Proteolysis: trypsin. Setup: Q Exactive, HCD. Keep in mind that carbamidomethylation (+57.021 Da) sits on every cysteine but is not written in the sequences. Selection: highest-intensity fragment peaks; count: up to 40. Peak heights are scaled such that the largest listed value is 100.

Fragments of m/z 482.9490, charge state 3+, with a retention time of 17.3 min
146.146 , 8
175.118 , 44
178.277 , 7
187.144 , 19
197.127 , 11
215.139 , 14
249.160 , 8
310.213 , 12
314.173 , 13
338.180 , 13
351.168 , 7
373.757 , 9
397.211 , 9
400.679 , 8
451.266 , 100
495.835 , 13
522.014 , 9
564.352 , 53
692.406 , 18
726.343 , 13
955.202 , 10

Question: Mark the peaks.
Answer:
  175.118 y1+ +R
  338.180 y2+ +Y
  451.266 y3+ +L
  564.352 y4+ +I
  692.406 y5+ +Q
  215.139 b2+ +LT
  197.127 b2-H2O+
  310.213 b3-H2O+
  187.144 a2+
  314.173 int(LAE)

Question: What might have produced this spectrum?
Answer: LTLAELNQILYR, secure, 99%